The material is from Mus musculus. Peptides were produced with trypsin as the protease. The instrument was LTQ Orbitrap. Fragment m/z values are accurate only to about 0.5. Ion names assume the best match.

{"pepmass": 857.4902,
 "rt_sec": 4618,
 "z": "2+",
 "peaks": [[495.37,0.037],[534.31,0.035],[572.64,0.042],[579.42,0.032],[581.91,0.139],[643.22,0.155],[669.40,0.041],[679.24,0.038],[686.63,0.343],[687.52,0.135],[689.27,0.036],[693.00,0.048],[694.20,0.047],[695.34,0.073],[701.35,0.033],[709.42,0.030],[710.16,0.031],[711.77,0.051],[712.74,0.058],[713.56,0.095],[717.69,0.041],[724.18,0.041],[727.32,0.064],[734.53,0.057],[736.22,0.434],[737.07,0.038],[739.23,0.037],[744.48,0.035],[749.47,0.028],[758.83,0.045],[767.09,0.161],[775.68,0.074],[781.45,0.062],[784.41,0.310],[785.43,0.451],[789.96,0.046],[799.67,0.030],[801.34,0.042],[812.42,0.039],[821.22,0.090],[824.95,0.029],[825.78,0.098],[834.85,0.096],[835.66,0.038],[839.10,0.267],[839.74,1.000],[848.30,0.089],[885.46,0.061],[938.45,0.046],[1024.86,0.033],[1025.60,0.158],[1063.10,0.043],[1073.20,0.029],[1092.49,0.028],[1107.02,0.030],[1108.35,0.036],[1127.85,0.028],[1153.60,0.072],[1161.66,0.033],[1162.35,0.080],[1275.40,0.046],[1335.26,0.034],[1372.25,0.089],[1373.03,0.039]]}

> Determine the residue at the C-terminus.
Lysine, K.

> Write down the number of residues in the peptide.
Residue count: 15.

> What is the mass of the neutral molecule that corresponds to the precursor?
Neutral mass = 2 × (m/z − 1.00728) = 1712.966 Da.

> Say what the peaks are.
495.37 y4
938.45 y8
1025.60 y9 +S
581.91 y10++ +H
686.63 y12++ +PL
736.22 y13++ +V
689.27 b6
534.31 b5-H2O
848.30 prec-H2O++

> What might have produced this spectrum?
IEVPLHSLMAQTQLK[+6.0201]
ID confidence: 99%
Other possibilities: nothing close

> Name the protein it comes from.
Heat shock protein 105 kDa (Hsph1, Q61699), residues 317 to 331.

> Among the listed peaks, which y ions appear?
y4, y8, y9, y10, y12 and y13.

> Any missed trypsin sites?
Zero.